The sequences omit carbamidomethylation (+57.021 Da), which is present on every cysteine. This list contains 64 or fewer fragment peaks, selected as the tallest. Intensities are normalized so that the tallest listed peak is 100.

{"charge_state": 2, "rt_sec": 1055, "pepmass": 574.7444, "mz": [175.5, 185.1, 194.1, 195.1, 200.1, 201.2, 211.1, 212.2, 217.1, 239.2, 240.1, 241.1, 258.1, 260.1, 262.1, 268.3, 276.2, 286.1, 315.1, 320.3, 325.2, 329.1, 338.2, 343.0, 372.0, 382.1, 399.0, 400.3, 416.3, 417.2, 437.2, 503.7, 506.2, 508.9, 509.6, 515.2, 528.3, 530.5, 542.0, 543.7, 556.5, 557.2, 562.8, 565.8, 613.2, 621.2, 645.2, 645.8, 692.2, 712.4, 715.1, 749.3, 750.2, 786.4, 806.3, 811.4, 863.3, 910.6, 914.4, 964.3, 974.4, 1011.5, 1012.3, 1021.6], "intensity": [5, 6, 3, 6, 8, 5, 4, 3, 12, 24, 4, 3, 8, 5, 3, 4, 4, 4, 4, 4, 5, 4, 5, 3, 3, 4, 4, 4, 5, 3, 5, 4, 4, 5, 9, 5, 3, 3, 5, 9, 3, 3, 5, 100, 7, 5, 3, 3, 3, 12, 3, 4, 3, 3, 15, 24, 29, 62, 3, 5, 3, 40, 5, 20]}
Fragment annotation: {"185.1": "b2", "258.1": "a3", "262.1": "y2", "286.1": "b3", "315.1": "a4", "325.2": "b4-H2O", "382.1": "b5-H2O", "400.3": "b5", "506.2": "y4", "528.3": "b7", "565.8": "precursor-H2O(2+)", "621.2": "y5", "692.2": "y6", "749.3": "y7", "806.3": "y8", "863.3": "y9", "964.3": "y10", "974.4": "b11"}
Best match: (ac)-AATGGGADDESR
Posterior probability: 99%
Formula: C43H69N15O22; Mass error: +0.1 ppm; Share of listed intensity explained: 36%; Protein match: Ankyrin repeat domain-containing protein 54 (Ankrd54, Q91WK7); Residues: 2-13; Order not fixed by the main ion series: A1-A2, D9-E10

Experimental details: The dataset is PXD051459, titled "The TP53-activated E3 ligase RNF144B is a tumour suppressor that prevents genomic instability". The sample material stems from Mus musculus. The sample: material: oncogene-expressing (E1A, HRas G12V) mouse embryonic fibroblasts; genotype: control shRNA (Renilla); medium: DMEM with 10% FBS. The proteins underwent trypsin digestion. Note that the data were acquired on Orbitrap Eclipse with HCD fragmentation. Fragment tolerance: 0.5 m/z.